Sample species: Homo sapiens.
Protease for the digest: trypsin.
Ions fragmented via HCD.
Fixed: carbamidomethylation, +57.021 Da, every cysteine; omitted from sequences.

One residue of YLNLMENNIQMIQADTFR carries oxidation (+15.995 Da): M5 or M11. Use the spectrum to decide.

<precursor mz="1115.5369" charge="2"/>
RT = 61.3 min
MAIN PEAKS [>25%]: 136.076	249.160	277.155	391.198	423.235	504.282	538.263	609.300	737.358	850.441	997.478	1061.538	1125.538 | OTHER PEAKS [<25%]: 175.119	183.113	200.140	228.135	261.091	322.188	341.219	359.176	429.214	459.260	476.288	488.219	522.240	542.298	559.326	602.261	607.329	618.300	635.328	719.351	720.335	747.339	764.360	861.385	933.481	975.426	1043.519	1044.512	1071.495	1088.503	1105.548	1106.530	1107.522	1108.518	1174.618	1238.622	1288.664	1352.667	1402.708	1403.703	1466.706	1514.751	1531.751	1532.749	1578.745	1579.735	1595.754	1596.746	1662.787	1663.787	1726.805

A fit to y8 at 997.478, y9 at 1125.538 and y10 at 1238.622 is obtained with M11 and not with M5. The modification is assigned to M11: YLNLMENNIQM(ox)IQADTFR.

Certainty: 99%
Peaks accounted for:
  391.198 b3
  737.358 y6
  1125.538 y9
  609.300 y5
  423.235 y3
  850.441 y7
  1061.538 y9-CH4SO
  538.263 y4
  277.155 b2
  136.076 imm Y
  249.160 a2
  997.478 y8
  504.282 b4
  228.135 internal LN
  1596.746 y13 iso1
  933.481 y8-CH4SO
  476.288 a4
  175.119 y1
  1238.622 y10
  200.140 internal LN-CO
  1352.667 y11
  1466.706 y12
  322.188 y2
  1595.754 y13
  1174.618 y10-CH4SO
  1403.703 y12-CH4SO iso1
  1532.749 y13-CH4SO iso1
  1663.787 y14-CH4SO iso1
  1531.751 y13-CH4SO
  359.176 internal NLM
  1108.518 y9-NH3
  1726.805 y14
  1402.708 y12-CH4SO
  720.335 y6-NH3
  341.219 internal LNL
  1288.664 y11-CH4SO
  1662.787 y14-CH4SO
  1107.522 y9-H2O
  719.351 y6-H2O
  635.328 b5
  1106.530 p-H2O(2+)
  747.339 b6-NH3
  1088.503 b9-NH3
  975.426 b8-NH3
  764.360 b6
  488.219 internal NLME
  618.300 b5-NH3
  607.329 a5
  261.091 internal ME
  861.385 b7-NH3